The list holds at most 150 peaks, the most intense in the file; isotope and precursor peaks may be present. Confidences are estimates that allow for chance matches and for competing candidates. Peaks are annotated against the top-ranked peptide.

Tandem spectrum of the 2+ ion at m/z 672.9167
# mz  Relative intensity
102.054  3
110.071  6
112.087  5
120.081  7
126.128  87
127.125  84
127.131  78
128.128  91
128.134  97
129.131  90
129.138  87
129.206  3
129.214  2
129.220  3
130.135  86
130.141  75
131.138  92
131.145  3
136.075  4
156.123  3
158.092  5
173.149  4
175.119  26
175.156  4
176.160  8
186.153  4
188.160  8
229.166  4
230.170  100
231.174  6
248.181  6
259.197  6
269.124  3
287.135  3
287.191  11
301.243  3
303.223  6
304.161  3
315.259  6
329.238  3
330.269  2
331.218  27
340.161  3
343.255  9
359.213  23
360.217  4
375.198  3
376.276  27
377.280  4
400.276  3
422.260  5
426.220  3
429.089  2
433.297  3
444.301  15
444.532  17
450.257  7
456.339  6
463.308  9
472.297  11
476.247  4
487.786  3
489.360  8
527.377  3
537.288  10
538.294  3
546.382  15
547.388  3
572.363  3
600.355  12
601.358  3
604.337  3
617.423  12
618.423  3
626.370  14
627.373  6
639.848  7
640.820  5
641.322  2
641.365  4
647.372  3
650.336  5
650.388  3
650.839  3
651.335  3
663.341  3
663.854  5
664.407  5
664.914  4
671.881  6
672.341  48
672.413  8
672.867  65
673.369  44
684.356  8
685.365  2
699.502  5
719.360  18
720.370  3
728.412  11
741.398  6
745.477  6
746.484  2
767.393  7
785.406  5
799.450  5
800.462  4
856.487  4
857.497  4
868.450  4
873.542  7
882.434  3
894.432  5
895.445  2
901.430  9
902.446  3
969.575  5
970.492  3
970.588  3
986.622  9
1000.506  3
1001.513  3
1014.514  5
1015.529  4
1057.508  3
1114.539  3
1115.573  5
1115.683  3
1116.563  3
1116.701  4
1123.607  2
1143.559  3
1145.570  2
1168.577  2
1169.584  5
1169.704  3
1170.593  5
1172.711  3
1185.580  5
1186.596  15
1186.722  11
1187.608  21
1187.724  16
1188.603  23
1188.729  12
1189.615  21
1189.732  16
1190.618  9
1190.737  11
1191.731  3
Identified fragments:
ion	m/z
Imm-E	102.054
reporter	126.128
reporter	127.125
reporter	127.131
reporter	128.128
reporter	128.134
reporter	129.131
reporter	129.138
reporter	130.135
reporter	130.141
reporter	131.138
reporter	131.145
intact tag	230.170
intact tag iso1	231.174
a1	331.218
b1	359.213
b1 iso1	360.217
y1	376.276
y1 iso1	377.280
a2	444.301
b2	472.297
y2	489.360
y3	546.382
y3 iso1	547.388
a3	572.363
b3	600.355
b3 iso1	601.358
y4	617.423
y4 iso1	618.423
precursor-NH3^2	664.407
precursor-NH3^2 iso1	664.914
b4	728.412
y5	745.477
y5 iso1	746.484
b5	799.450
y6	873.542
y7	986.622
Suggested sequence: [TMT6plex]-ELQQAGLK[TMT6plex]
Confidence: almost certain
Monoisotopic mass: 1343.8178 Da
Precursor mass error: +0.7 ppm
Bond coverage: 7 of 7
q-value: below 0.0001
Protein match: Nuclear mitotic apparatus protein 1 (Numa1, F1LW91)
Location: 1652-1659
Species: Rattus norvegicus
Precursor neutral mass: 1343.819 Da

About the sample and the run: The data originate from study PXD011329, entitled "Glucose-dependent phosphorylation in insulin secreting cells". Organism: Rattus norvegicus. Sample conditions: strain: INS-1E; material: cell lysate; medium: Krebs-Ringer bicarbonate HEPES buffer; multiplexed conditions: high glucose 16.7 mM and low glucose 2.5 mM at 5, 30 and 60 min. The sample was digested using trypsin. Instrument: LTQ Orbitrap Elite.